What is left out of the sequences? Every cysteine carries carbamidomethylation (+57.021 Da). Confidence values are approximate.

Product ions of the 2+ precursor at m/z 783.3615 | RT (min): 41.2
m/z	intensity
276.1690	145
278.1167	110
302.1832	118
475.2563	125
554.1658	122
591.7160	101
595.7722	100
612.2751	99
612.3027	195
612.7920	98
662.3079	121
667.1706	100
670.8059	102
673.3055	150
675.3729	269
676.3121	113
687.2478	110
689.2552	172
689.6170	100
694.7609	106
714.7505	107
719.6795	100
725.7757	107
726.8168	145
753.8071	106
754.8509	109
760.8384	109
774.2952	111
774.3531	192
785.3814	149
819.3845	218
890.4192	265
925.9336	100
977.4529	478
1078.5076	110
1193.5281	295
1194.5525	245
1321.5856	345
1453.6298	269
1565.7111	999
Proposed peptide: IMGADTSADLEETGR
How sure: 0.99
Chemical formula: C62H104N18O27S | Monoisotopic mass: 1564.7039 Da | Precursor mass error: +2.9 ppm | Explained intensity: 43% | Cleavages seen: 7 of 14 | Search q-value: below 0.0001 | From protein: ATP synthase subunit alpha (LOC116054102, A0A8D0ADA1) | Precursor neutral mass: 1564.708 Da
Ion assignments:
* 726.8168 = y14(2+)
* 774.3531 = prec-H2O(2+)
* 819.3845 = y7
* 890.4192 = y8
* 977.4529 = y9
* 1078.5076 = y10
* 1193.5281 = y11
* 1321.5856 = y13
* 1565.7111 = prec

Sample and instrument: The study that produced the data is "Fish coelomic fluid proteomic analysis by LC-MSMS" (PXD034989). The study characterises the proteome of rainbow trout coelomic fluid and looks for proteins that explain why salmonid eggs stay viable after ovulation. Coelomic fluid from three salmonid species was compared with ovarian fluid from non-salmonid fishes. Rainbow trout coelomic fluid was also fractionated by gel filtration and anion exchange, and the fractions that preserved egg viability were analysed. Cleaved with trypsin. Instrument for these spectra: timsTOF Pro.